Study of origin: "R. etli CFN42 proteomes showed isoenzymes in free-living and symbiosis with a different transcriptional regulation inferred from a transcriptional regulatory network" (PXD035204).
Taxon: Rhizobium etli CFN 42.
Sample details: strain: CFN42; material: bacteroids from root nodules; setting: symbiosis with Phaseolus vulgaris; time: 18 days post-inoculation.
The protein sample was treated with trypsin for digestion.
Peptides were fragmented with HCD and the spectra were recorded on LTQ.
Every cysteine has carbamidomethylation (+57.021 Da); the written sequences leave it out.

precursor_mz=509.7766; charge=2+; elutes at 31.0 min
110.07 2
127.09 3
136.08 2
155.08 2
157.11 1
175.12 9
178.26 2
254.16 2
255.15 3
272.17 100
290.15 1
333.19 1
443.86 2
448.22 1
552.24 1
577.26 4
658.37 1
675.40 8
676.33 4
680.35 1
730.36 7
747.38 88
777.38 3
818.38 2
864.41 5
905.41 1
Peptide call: RVVYNDPR
Reliability: 90%
Molecular formula: C44H71N15O13
Mass error: +3.0 ppm
Backbone bonds with an ion: 2 of 7
From protein: Formamidopyrimidine-DNA glycosylase (mutM, Q2KDA9)
Organism: Rhizobium etli
Stretches of unproven order: R1-D6
Peaks accounted for: y2 272.17, b6 747.38, y1 175.12, b6-NH3 730.36, y2-NH3 255.15, y2-H2O 254.16, immonium Y 136.08, y1-H2O 157.11